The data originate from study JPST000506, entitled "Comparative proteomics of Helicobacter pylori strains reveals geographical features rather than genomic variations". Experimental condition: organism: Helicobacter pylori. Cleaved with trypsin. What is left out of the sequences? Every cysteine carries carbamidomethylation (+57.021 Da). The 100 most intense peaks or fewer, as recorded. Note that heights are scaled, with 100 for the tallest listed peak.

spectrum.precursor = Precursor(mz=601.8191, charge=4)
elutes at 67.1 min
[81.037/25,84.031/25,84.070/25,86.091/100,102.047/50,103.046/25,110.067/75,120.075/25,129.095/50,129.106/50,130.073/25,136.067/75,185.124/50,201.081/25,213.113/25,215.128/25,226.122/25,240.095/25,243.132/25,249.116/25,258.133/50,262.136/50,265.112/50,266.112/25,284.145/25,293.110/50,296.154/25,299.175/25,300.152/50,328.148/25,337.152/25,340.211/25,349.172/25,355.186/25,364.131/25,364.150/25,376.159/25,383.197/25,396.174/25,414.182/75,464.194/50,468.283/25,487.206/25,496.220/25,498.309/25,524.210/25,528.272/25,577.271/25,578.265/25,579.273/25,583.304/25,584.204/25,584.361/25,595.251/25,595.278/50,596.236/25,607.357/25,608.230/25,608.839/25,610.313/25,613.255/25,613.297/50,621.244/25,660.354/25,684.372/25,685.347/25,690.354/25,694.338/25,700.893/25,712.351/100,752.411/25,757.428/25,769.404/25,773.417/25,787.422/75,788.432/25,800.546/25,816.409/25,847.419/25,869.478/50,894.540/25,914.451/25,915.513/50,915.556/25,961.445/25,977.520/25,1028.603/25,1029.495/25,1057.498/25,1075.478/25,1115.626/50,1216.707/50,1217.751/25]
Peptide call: EFHQAVYEAITSLKPLLDSDK, probability 99%
Mods: none; Share of listed intensity explained: 26%; Bond coverage: 14 of 20; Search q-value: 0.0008; Order taken from the database: E1-H3, Q4-V6, Y7-E8, D20-K21
Fragment matches: 712.351 [b6], 414.182 [b3], 787.422 [y7], 262.136 [y2], 464.194 [y4], 915.513 [y8], 1115.626 [y10], 349.172 [y3], 364.150 [internal YEA], 396.174 [b3-H2O], 577.271 [y5], 595.251 [b5-H2O], 596.236 [b5-NH3], 608.839 [y11^2], 690.354 [y6], 694.338 [b6-H2O], 700.893 [y13^2], 769.404 [y7-H2O], 788.432 [y7 isotope], 1028.603 [y9], 1075.478 [b9]